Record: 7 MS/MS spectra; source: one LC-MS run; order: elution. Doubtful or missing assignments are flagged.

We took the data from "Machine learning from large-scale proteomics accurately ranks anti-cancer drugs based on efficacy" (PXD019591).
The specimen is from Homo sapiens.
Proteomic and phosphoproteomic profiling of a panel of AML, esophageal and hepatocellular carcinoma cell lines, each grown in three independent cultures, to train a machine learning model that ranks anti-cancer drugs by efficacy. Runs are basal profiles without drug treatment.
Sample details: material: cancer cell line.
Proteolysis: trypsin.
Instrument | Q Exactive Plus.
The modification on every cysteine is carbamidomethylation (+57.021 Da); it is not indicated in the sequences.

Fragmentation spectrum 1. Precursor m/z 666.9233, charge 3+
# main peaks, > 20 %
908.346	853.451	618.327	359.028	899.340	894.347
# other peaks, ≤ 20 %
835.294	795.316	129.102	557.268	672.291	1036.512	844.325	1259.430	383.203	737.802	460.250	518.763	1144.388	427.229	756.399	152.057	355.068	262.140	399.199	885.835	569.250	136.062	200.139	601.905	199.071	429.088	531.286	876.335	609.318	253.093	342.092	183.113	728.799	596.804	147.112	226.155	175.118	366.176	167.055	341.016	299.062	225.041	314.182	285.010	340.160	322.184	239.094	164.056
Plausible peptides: unidentified

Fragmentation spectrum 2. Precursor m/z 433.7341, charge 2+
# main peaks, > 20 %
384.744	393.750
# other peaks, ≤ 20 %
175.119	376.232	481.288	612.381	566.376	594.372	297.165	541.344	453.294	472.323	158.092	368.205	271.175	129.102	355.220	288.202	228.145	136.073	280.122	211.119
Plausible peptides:
1. RAS(ph)AILR, firm
Formula: C33H64N13O12P; Calculated mass: 865.4535 Da; Organism: Homo sapiens; Order not fixed by the main ion series: R1-A2, A4-I5
Labelled peaks:
  384.744 precursor-H3PO4^2
  175.119 y1
  481.288 b5-H3PO4
  612.381 y6-H3PO4
  594.372 b6-H3PO4
  297.165 b3-H3PO4
  541.344 y5-H3PO4
  472.323 y4
  158.092 y1-NH3
  368.205 b4-H3PO4
  271.175 y2-NH3
  288.202 y2
  228.145 b2
  211.119 b2-NH3

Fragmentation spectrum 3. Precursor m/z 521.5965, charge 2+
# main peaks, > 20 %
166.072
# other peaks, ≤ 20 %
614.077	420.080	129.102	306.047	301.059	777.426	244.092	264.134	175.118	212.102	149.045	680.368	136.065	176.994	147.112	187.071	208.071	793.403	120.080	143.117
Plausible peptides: no reliable match

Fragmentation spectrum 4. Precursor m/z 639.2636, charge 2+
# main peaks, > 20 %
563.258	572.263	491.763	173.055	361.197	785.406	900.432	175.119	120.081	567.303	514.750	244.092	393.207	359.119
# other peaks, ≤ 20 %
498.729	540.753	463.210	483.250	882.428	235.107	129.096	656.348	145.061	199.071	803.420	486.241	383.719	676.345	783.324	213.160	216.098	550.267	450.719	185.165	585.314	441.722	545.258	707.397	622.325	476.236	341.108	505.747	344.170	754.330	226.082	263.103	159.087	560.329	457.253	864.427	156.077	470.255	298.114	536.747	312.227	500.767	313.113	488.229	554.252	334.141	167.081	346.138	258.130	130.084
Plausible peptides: no peptide assigned

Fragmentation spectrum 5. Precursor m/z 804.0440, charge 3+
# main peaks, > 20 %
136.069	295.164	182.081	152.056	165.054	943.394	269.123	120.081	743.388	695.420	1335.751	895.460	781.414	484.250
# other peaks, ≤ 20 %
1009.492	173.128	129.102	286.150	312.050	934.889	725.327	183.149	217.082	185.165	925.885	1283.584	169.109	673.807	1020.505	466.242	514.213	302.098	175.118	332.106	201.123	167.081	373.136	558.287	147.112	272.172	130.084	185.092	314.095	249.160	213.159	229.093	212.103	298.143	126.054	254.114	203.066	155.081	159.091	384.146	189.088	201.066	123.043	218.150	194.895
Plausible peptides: no confident match

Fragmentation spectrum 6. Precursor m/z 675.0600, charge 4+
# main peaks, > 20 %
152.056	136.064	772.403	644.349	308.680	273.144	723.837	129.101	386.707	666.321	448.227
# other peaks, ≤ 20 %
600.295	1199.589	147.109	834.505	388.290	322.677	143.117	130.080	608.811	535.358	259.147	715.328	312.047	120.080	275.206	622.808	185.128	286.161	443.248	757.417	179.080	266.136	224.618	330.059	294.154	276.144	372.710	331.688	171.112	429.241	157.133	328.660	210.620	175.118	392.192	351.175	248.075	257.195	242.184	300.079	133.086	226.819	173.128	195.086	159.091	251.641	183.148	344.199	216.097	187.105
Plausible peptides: unassigned

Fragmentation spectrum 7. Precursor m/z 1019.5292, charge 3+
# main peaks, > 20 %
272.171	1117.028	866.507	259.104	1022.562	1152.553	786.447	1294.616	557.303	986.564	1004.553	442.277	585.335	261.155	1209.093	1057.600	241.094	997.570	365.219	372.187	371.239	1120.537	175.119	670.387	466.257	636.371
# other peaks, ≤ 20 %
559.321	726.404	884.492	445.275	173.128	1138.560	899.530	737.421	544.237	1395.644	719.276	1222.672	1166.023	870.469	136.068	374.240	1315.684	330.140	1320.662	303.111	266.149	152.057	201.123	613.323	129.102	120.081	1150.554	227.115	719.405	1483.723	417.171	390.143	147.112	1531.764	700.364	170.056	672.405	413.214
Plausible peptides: unknown